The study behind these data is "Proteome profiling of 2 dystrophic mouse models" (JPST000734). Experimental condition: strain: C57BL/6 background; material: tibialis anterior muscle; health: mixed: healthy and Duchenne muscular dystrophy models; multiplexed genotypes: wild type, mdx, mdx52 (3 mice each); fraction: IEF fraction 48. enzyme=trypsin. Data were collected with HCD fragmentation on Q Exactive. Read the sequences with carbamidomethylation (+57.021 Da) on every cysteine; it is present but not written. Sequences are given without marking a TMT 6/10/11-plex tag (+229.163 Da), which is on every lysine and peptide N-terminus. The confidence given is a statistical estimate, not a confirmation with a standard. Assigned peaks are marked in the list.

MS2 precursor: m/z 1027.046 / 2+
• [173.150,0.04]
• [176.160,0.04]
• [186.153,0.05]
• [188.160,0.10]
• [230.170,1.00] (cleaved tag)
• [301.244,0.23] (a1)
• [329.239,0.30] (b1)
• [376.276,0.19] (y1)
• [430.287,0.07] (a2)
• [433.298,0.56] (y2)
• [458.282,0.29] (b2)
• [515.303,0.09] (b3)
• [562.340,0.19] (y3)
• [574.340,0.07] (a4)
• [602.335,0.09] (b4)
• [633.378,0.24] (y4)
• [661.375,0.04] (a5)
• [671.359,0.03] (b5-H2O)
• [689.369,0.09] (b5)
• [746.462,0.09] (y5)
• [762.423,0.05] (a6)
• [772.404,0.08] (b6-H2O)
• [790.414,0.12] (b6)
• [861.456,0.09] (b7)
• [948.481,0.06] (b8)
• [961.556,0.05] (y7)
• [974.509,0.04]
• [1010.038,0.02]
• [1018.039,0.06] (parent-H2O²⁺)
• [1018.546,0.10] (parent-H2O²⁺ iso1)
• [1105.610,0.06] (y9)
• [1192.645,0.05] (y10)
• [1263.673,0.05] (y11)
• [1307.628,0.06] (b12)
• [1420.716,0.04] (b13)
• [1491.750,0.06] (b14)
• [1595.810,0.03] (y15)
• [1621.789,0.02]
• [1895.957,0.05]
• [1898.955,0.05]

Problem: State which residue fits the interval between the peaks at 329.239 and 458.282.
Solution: A residue mass of 129.043, that of glutamate (E), matches the observed gap of 129.043.

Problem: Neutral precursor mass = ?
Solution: The expression (m/z − 1.00728) × 2 evaluates to 2052.077 Da.

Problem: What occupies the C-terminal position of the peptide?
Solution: It is lysine (K).

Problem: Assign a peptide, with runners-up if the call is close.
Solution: VEGSSTASSGSQLAEGK
Confidence in the match: very strong, 99%

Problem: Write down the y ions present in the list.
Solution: y1, y2, y3, y4, y5, y7, y9, y10, y11 and y15.